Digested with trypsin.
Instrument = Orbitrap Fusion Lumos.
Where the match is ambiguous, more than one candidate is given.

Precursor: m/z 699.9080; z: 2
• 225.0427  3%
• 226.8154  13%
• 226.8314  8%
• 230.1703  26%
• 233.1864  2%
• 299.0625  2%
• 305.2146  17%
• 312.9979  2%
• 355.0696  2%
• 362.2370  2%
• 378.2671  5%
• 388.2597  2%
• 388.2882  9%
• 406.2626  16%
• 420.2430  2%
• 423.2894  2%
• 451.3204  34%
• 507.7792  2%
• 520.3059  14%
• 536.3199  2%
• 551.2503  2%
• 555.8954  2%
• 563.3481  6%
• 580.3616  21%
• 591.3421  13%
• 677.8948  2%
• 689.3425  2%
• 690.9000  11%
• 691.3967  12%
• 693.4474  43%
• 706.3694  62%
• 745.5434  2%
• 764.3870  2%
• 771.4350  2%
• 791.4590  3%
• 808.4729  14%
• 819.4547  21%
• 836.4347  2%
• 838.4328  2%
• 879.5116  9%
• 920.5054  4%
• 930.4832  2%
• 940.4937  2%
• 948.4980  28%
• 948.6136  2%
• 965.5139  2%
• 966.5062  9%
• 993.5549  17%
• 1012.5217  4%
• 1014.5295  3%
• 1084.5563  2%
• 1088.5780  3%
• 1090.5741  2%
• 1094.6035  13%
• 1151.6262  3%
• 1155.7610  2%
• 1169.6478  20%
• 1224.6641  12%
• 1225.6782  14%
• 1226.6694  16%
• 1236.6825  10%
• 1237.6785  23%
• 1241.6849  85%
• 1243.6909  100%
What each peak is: 451.3204 y1+, 580.3616 y2+, 693.4474 y3+, 808.4729 y4+, 879.5116 y5+, 993.5549 y6+, 406.2626 b1+, 520.3059 b2+, 591.3421 b3+, 706.3694 b4+, 819.4547 b5+, 948.4980 b6+, 689.3425 b4-NH3+, 930.4832 b6-H2O+, 378.2671 a1+, 563.3481 a3+, 791.4590 a5+, 920.5054 a6+, 690.9000 p-H2O++, 691.3967 p-NH3++, 305.2146 tag ion
Proposed peptide: (tmtpro)-TNADLEK(tmtpro) [0.99]
Monoisotopic mass: 1397.8011 Da
Cleavages seen: 6 of 6
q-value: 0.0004
Measured neutral mass: 1397.801 Da
Stretches of unproven order: none